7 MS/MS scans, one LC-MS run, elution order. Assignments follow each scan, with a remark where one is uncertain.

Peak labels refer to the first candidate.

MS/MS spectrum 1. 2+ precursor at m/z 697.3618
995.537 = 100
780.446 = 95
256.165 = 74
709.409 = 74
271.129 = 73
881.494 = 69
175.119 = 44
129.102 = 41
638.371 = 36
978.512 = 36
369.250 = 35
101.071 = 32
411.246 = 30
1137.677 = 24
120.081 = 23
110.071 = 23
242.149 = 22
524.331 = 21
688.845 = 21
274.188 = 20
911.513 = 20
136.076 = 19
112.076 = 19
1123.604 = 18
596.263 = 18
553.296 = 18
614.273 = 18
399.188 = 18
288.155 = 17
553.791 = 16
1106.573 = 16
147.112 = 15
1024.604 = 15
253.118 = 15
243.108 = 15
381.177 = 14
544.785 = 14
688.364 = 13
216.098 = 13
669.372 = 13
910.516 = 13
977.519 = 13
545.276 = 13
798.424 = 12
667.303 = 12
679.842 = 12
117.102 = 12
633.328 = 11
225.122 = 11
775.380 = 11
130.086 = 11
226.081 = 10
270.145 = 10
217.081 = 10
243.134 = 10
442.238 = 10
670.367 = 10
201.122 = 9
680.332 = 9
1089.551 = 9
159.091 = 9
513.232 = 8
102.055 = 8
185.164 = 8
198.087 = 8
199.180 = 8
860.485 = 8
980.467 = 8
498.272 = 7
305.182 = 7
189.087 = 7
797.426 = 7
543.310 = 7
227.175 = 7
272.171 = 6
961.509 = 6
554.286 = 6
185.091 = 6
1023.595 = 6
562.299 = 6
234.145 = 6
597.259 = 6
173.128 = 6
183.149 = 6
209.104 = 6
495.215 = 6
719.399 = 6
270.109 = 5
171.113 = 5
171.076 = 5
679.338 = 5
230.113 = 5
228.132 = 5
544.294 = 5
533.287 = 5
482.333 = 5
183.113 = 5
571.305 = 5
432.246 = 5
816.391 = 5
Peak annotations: 175.12 (y1); 274.19 (y2); 411.25 (y3); 524.33 (y4); 638.37 (y5); 709.41 (y6); 780.45 (y7); 881.49 (y8); 995.54 (y9); 498.27 (y9^2); 1123.60 (y10); 562.30 (y10^2); 271.13 (b2); 399.19 (b3); 513.23 (b4); 614.27 (b5); 432.25 (y8-18^2); 977.52 (y9-18); 978.51 (y9-17); 1106.57 (y10-17); 553.30 (y10-18^2); 553.79 (y10-17^2); 253.12 (b2-18); 381.18 (b3-18); 495.22 (b4-18); 596.26 (b5-18); 667.30 (b6-18); 243.13 (a2); 688.36 (p-18^2); 688.85 (p-17^2); 198.09 (int(NT-18)); 216.10 (int(NT)); 242.15 (int(LQ)); 243.11 (int(QN)); 101.07 (immonium Q); 102.06 (immonium E); 110.07 (immonium H)
Putative peptide: (+27.99)-ELQNTAANLHVR
P(correct): 65%

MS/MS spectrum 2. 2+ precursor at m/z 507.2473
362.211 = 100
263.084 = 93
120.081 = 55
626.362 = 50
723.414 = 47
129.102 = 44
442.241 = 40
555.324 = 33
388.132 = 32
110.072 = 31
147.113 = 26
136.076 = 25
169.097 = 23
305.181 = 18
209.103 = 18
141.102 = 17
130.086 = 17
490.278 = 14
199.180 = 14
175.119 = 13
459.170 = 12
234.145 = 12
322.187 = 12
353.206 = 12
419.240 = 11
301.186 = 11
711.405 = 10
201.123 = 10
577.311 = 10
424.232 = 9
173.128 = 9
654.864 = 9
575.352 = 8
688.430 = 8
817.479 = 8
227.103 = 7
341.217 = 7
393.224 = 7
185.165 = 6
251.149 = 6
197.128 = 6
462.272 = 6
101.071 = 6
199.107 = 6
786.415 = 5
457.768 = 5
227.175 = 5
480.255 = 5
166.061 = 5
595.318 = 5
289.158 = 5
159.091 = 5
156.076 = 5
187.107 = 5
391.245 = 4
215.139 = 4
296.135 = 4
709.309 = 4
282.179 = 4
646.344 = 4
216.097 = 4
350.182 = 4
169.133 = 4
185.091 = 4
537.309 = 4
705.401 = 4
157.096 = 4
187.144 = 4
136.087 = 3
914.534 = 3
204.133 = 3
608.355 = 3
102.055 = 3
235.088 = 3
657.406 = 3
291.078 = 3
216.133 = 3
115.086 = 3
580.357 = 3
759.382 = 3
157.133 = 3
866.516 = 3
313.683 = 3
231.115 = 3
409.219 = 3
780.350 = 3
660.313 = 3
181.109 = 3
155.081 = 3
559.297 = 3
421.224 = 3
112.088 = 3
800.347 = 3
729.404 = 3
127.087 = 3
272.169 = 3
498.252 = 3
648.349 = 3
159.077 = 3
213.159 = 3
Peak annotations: 147.11 (y1); 234.15 (y2); 305.18 (y3); 442.24 (y4); 555.32 (y5); 626.36 (y6); 313.68 (y6^2); 723.41 (y7); 362.21 (y7^2); 291.08 (b2); 388.13 (b3); 459.17 (b4); 709.31 (b6); 780.35 (b7); 129.10 (y1-18); 130.09 (y1-17); 216.13 (y2-18); 424.23 (y4-18); 537.31 (y5-18); 608.36 (y6-18); 705.40 (y7-18); 353.21 (y7-18^2); 263.08 (a2); 141.10 (int(PA-28)); 159.08 (int(AS)); 169.10 (int(PA)); 181.11 (int(HA-28)); 209.10 (int(HA)); 251.15 (int(IH)); 282.18 (int(PAI)); 296.14 (int(HAS)); 322.19 (int(AIH)); 393.22 (int(AIHA)); 409.22 (int(IHAS)); 419.24 (int(PAIH)); 490.28 (int(PAIHA)); 577.31 (int(PAIHAS)); 110.07 (immonium H); 120.08 (immonium F)
Putative peptide: C(+39.99)FPAIHASK
P(correct): 75%

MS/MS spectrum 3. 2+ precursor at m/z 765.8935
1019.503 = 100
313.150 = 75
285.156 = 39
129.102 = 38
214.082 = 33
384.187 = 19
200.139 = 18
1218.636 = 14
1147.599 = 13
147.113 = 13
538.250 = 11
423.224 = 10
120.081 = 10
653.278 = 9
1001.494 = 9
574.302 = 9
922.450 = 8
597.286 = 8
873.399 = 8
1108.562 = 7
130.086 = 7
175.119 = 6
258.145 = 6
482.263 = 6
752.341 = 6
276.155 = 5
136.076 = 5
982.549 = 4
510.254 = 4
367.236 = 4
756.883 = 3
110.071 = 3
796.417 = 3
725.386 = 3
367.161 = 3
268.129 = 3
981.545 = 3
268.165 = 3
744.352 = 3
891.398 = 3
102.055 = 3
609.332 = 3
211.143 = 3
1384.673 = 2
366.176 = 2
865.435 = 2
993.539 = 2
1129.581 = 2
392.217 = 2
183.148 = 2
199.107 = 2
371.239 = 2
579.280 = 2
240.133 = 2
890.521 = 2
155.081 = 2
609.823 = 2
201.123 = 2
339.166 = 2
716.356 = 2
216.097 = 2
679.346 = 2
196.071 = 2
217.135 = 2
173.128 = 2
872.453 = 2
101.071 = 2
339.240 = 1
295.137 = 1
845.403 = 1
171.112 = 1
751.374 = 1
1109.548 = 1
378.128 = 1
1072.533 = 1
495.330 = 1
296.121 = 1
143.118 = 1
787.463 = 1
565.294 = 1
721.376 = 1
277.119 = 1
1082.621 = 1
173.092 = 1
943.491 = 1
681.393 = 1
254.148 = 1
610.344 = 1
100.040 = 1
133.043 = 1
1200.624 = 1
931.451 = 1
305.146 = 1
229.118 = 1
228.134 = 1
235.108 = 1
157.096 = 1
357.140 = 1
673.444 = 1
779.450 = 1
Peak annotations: 147.11 (y1); 276.16 (y2); 423.22 (y3); 538.25 (y4); 653.28 (y5); 752.34 (y6); 865.44 (y7); 922.45 (y8); 1019.50 (y9); 510.25 (y9^2); 1147.60 (y10); 574.30 (y10^2); 1218.64 (y11); 609.82 (y11^2); 100.04 (b1); 214.08 (b2); 313.15 (b3); 384.19 (b4); 609.33 (b6); 993.54 (b10); 1108.56 (b11); 1384.67 (b13); 129.10 (y1-18); 130.09 (y1-17); 258.15 (y2-18); 1001.49 (y9-18); 1129.58 (y10-18); 565.29 (y10-18^2); 1200.62 (y11-18); 196.07 (b2-18); 295.14 (b3-18); 296.12 (b3-17); 366.18 (b4-18); 367.16 (b4-17); 285.16 (a3); 756.88 (p-18^2); 143.12 (int(VA-28)); 155.08 (int(PG)); 171.11 (int(VA)); 200.14 (int(AK)); 268.17 (int(PGL)); 277.12 (int(FE)); 367.24 (int(PGLV)); 378.13 (int(DDF)); 482.26 (int(PGLVD)); 597.29 (int(PGLVDD)); 102.06 (immonium E); 120.08 (immonium F)
Putative peptide: (+27.99)-ANVAKPGLVDDFEK
P(correct): 85%
Theoretical neutral mass: 1529.7726 Da

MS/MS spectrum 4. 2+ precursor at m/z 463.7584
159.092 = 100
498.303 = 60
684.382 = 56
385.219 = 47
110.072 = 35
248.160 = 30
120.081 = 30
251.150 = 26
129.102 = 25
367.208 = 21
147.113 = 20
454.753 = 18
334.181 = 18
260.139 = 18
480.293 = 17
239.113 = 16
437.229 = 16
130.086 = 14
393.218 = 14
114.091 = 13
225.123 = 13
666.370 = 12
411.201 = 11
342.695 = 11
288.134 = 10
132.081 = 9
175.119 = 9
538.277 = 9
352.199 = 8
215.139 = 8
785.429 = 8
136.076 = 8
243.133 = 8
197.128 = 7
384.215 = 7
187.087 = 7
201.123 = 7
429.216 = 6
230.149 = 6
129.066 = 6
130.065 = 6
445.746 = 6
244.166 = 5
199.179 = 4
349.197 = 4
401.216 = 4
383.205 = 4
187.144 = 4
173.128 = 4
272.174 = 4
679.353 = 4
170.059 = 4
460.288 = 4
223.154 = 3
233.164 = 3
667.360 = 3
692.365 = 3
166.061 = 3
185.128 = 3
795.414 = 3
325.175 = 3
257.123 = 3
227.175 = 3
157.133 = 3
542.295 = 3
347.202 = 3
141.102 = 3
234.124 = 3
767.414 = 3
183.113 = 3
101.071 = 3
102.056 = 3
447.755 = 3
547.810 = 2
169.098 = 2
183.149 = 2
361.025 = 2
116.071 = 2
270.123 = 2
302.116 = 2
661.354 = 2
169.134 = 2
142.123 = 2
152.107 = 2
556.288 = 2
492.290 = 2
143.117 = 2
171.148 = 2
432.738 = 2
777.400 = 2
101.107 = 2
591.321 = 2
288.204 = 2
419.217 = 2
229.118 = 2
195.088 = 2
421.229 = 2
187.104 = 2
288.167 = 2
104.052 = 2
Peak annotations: none
Putative peptide: unassigned

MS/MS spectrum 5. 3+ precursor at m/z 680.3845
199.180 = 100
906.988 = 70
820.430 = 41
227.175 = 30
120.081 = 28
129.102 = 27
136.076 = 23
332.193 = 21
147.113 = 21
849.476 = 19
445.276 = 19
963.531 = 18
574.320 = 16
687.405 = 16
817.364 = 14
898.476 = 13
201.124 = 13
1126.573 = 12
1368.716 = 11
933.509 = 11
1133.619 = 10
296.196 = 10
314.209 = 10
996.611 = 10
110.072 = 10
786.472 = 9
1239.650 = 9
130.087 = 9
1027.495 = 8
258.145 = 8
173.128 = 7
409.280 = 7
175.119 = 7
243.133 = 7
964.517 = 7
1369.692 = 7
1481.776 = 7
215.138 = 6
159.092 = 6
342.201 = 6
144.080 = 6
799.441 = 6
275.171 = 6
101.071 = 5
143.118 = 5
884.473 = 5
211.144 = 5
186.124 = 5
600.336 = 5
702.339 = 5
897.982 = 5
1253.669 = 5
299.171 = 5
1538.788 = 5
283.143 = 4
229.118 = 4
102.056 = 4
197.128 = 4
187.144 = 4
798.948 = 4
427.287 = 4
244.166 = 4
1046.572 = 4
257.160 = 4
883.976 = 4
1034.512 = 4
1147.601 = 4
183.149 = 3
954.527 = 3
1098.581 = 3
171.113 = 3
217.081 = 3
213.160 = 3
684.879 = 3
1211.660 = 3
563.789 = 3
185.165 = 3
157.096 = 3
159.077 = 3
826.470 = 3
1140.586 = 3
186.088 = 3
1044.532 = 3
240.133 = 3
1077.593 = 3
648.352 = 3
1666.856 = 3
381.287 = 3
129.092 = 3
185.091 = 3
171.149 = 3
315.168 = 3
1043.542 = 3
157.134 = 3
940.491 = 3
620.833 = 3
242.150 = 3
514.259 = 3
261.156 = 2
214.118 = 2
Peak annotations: 147.11 (y1); 275.17 (y2); 332.19 (y3); 445.28 (y4); 574.32 (y5); 687.41 (y6); 786.47 (y7); 996.61 (y9); 798.95 (y14^2); 849.48 (y15^2); 906.99 (y16^2); 963.53 (y17^2); 227.18 (b2); 342.20 (b3); 1043.54 (b9); 1140.59 (b10); 1253.67 (b11); 129.10 (y1-18); 130.09 (y1-17); 257.16 (y2-18); 258.15 (y2-17); 315.17 (y3-17); 897.98 (y16-18^2); 898.48 (y16-17^2); 954.53 (y17-18^2); 199.18 (a2); 314.21 (a3); 143.12 (int(LG-28)); 171.11 (int(LG)); 183.15 (int(PL-28)); 185.17 (int(LV-28)); 186.09 (int(GQ)); 187.14 (int(LT-28)); 197.13 (int(LT-18)); 201.12 (int(ID-28)); 211.14 (int(PL)); 213.16 (int(LV)); 215.14 (int(LT)); 217.08 (int(DT)); 229.12 (int(ID)); 243.13 (int(IE)); 299.17 (int(LGQ)); 101.07 (immonium Q); 102.06 (immonium E)
Putative peptide: IIDTS(+27.99)LTRDPLVIELGQK
P(correct): 50%
Also possible: IIDTSLT(+27.99)RDPLVIELGQK (prob. 30%)
The peaks do not settle the modification site.

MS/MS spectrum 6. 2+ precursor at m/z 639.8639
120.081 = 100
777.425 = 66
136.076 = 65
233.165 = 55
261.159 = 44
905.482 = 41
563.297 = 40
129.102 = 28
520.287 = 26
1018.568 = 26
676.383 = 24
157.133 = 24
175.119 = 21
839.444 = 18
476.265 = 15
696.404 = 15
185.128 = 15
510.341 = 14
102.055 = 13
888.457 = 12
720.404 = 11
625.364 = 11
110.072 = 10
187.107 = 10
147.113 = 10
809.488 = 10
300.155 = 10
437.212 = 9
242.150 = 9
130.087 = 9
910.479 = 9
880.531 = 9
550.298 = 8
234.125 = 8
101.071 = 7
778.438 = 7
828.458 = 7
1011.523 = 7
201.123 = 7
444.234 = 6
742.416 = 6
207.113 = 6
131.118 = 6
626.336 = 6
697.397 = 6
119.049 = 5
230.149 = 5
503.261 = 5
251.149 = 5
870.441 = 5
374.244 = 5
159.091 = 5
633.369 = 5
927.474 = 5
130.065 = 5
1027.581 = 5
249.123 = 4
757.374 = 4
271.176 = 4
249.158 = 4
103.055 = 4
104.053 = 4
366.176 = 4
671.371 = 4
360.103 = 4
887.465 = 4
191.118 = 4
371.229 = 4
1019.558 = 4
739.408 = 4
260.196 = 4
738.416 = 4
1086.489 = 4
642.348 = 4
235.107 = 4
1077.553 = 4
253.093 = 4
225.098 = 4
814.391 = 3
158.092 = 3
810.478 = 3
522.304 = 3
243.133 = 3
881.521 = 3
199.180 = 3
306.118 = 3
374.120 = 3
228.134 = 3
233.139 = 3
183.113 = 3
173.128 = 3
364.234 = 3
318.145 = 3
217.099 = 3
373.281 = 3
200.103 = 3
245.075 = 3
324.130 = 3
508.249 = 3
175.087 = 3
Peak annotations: 175.12 (y1); 520.29 (y4); 633.37 (y5); 720.40 (y6); 777.43 (y7); 905.48 (y8); 1018.57 (y9); 261.16 (b2); 374.24 (b3); 158.09 (y1-17); 503.26 (y4-17); 887.47 (y8-18); 888.46 (y8-17); 742.42 (b7-17); 233.17 (a2); 173.13 (int(SL-28)); 183.11 (int(SL-18)); 201.12 (int(SL)); 242.15 (int(LQ)); 249.12 (int(TF)); 101.07 (immonium Q); 120.08 (immonium F)
Putative peptide: LFLQGSLPTFR
P(correct): 99%
Theoretical neutral mass: 1277.7132 Da

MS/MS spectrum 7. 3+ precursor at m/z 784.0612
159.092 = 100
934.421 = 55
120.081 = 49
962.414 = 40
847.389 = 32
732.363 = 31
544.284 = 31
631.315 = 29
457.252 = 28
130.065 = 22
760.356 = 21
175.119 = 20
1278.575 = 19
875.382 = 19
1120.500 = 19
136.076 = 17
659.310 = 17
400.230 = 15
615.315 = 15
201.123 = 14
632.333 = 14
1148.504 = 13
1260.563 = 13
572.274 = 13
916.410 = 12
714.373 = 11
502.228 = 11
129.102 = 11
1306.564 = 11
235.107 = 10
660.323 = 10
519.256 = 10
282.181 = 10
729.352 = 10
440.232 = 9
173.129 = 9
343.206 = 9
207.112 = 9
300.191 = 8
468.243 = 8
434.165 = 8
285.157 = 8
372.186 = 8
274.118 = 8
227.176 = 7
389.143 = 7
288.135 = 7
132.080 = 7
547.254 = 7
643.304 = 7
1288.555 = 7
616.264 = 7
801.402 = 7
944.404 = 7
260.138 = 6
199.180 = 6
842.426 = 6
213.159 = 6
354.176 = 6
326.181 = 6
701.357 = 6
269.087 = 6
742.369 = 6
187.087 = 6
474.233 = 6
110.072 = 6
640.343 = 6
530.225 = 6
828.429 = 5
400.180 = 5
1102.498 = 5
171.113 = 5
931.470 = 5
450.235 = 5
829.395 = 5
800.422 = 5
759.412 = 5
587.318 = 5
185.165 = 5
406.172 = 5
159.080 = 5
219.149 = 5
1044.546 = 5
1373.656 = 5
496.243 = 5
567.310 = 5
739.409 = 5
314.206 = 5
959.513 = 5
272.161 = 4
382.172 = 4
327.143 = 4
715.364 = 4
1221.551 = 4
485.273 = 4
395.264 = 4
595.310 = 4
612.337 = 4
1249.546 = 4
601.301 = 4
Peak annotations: 175.12 (y1); 343.21 (y3); 400.23 (y4); 457.25 (y5); 544.28 (y6); 631.32 (y7); 732.36 (y8); 847.39 (y9); 934.42 (y10); 1120.50 (y11); 1221.55 (y12); 1278.58 (y13); 235.11 (b2); 406.17 (b4); 519.26 (b5); 632.33 (b6); 959.51 (b9); 326.18 (y3-17); 916.41 (y10-18); 1102.50 (y11-18); 1260.56 (y13-18); 274.12 (b3-18); 389.14 (b4-17); 502.23 (b5-17); 615.32 (b6-17); 828.43 (b8-18); 207.11 (a2); 171.11 (int(LG)); 185.17 (int(LV-28)); 199.18 (int(LL-28)); 213.16 (int(LV)); 227.18 (int(LL)); 260.14 (int(TW-28)); 272.16 (int(LGT)); 285.16 (int(GNL)); 288.14 (int(TW)); 372.19 (int(SGNL)); 120.08 (immonium F); 159.09 (immonium W)
Putative peptide: FSGNLLVS(+27.99)LLGTWSDTSSGGPAR
P(correct): 55%

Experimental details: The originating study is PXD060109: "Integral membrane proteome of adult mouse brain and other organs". The sample originates from Mus musculus. Label-free quantitative proteomics of integral membrane fractions from brain and other organs of adult wild-type mice, used to compare the abundance of calcium transport systems (PMCA, NCX, SERCA) across tissues. There is one run per tissue. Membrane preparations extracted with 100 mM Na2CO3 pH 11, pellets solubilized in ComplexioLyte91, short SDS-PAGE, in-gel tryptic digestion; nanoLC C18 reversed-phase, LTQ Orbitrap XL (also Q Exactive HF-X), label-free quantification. Sample conditions: genotype: wild type; material: spleen; extract: integral membrane fraction (carbonate-extracted); time: adult. The proteins underwent trypsin digestion.